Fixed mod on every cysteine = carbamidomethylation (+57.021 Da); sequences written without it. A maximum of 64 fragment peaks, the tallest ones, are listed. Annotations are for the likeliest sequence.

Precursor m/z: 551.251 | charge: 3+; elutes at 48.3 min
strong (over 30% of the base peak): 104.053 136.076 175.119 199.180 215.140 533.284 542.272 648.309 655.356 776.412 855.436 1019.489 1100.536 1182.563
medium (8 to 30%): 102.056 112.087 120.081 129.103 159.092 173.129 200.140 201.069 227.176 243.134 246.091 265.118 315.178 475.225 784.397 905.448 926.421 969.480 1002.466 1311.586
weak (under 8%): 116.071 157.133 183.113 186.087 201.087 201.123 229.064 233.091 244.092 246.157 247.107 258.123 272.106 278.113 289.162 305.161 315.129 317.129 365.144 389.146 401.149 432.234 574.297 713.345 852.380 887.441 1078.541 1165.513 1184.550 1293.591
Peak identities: 175.119 is y1 +R; 289.162 is y2 +N; 475.225 is y4 +GE; 574.297 is y5 +V; 852.380 is y7 +DY; 258.123 is b2 +WA; 102.056 is imm. E; 112.087 is imm. R-NH3; 136.076 is imm. Y; 159.092 is imm. W
Candidate: WAAENDIDYVGENR
Confidence in the match: high, 90%
Formula: C71H102N20O26
Intensity explained: 18%
Protein: Helix-turn-helix domain-containing protein (FUT82_01305, A0A5C0RKT7)
Residues: 25-38
Observed mass: 1650.731 Da
Likely interfering peptide: LILEYNEKDTWAR, charge 3, m/z 550.96; its peaks: 227.176 is b2; 246.157 is y2; 432.234 is y3; 533.284 is y4; 648.309 is y5; 905.448 is y7; 1019.489 is y8; 1311.586 is y10

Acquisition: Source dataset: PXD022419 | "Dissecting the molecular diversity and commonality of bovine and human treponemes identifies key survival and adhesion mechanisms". Recorded for this sample: material: cell pellet. The sample was digested using trypsin. What were the spectra measured on? Q Exactive.